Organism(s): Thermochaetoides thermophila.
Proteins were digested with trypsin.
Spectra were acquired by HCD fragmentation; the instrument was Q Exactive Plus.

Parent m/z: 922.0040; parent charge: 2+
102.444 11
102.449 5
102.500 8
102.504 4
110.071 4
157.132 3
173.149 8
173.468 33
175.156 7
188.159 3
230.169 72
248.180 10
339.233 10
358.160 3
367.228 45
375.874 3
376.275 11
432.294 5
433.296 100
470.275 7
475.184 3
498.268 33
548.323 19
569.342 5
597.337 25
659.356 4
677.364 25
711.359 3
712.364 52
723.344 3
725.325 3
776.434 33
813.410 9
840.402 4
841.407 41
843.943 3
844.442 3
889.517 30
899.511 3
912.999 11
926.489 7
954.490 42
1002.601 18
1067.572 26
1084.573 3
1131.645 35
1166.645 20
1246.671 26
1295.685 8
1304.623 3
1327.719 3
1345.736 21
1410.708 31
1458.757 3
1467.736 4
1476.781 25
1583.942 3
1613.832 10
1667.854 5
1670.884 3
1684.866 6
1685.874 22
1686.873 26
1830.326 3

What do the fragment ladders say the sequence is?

Precursor record: m/z 922.0040 | charge 2+ | neutral mass 1841.993 Da.

Take water plus a proton (19.018) as the start and read the y series from the C-terminus:
y1 376.275: +357.257 = K(+229.16)
y2 433.296: +57.021 = G
y3 548.323: +115.027 = D
y4 677.364: +129.041 = E
y5 776.434: +99.070 = V
y6 889.517: +113.083 = L/I
y7 1002.601: +113.084 = L/I
y8 1131.645: +129.044 = E
y9 1246.671: +115.026 = D
y10 1345.736: +99.065 = V
y11 1476.781: +131.045 = M
Delta mass, final y ion to intact peptide (MH+): 366.22 = H with the terminal +229.16

Stepping through the b ions from the N-terminus, beginning from a proton (1.007):
b1 367.228: +366.221 = H with the terminal +229.16
b2 498.268: +131.040 = M
b3 597.337: +99.069 = V
b4 712.364: +115.027 = D
b5 841.407: +129.043 = E
b6 954.490: +113.083 = L/I
b7 1067.572: +113.082 = L/I
b8 1166.645: +99.073 = V
b9 1295.685: +129.040 = E
b10 1410.708: +115.023 = D
b11 1467.736: +57.028 = G
Last b ion to whole peptide (MH+, less water): 357.25 = K(+229.16)

Sequence matched: [TMT6plex]-HMVDEIIVEDGK[TMT6plex] (theoretical mass 1841.996 Da). The masses do not tell L from I, so that choice is not read from the ladders.

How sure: 99%
Fragment matches:
* 110.071 = Imm-H
* 230.169 = tag ion
* 339.233 = a1
* 358.160 = int(DEI)
* 367.228 = b1
* 376.275 = y1
* 433.296 = y2
* 470.275 = a2
* 475.184 = int(MVDE)
* 498.268 = b2
* 548.323 = y3
* 569.342 = a3
* 597.337 = b3
* 659.356 = y4-18
* 677.364 = y4
* 712.364 = b4
* 776.434 = y5
* 813.410 = a5
* 841.407 = b5
* 889.517 = y6
* 912.999 = prec-18(2+)
* 926.489 = a6
* 954.490 = b6
* 1002.601 = y7
* 1067.572 = b7
* 1131.645 = y8
* 1166.645 = b8
* 1246.671 = y9
* 1295.685 = b9
* 1327.719 = y10-18
* 1345.736 = y10
* 1410.708 = b10
* 1458.757 = y11-18
* 1467.736 = b11
* 1476.781 = y11